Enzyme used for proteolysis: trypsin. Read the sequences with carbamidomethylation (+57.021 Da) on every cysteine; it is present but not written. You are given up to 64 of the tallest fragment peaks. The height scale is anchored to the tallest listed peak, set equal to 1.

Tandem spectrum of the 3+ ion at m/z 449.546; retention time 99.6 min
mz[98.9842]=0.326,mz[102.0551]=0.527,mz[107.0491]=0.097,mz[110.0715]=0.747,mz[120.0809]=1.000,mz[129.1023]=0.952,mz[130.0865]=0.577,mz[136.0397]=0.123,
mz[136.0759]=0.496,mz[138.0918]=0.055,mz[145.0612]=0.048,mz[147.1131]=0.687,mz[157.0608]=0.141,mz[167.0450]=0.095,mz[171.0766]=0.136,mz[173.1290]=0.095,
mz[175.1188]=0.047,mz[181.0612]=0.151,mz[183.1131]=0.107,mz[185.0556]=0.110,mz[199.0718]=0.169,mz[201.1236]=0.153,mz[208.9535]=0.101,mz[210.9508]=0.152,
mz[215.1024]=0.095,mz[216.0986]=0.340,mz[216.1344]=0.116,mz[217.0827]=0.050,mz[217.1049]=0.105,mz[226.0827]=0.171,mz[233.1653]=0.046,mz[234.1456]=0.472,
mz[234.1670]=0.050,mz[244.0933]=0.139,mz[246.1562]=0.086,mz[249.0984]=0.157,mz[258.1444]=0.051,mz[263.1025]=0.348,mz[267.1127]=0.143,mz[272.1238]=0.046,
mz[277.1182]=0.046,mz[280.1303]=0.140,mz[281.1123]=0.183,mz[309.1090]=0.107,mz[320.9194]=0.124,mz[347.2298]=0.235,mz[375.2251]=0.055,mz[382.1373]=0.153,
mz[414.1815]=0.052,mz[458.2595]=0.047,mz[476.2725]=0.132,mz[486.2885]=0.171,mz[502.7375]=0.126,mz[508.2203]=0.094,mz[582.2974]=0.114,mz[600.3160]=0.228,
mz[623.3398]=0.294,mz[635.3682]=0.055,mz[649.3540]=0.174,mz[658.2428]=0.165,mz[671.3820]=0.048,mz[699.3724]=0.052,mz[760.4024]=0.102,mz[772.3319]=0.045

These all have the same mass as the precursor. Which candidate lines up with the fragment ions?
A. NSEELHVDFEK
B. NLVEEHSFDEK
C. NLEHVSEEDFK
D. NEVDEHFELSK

The answer is D. Matched b and y ion counts: 1 for A, 1 for B, 1 for C and 8 for D.

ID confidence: confident
Identified fragments:
* 102.06 = imm. E
* 110.07 = imm. H
* 120.08 = imm. F
* 129.10 = y1-18
* 130.09 = y1-17
* 147.11 = y1
* 173.13 = internal-LS-28
* 183.11 = internal-LS-18
* 201.12 = internal-LS
* 215.10 = internal-VD
* 216.10 = a2
* 216.13 = y2-18
* 226.08 = b2-18
* 234.15 = y2
* 244.09 = b2
* 277.12 = internal-FE
* 347.23 = y3
* 382.14 = internal-DEH
* 414.18 = internal-EHF
* 458.26 = y4-18
* 476.27 = y4
* 502.74 = y8(2+)
* 623.34 = y5
* 760.40 = y6